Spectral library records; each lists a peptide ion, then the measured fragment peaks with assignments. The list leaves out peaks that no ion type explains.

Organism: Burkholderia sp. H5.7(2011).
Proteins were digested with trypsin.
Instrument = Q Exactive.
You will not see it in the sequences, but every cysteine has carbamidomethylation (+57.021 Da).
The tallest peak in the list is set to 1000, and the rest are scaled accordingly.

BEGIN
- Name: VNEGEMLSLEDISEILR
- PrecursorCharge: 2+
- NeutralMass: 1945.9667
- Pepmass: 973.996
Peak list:
175.120[181] <y1>
187.073[45] <internal EG>
201.123[38] <internal LS>
214.119[200] <b2>
244.095[158] <internal NE>
288.204[51] <y2>
301.117[41] <internal NEG>
316.115[62] <internal EGE>
318.111[52] <internal GEM>
343.162[46] <b3>
401.286[53] <y3>
430.156[118] <internal NEGE>
529.228[61] <b5>
617.358[155] <y5>
660.276[42] <b6>
730.451[235] <y6>
756.328[39] <b7-NH3>
845.474[201] <y7>
1087.602[405] <y9>
1157.623[43] <y10-NH3>
1174.635[1000] <y10>
1287.719[443] <y11>
1418.770[272] <y12>
1547.780[114] <y13>
1604.804[156] <y14>
END
Conf.: very high, 99%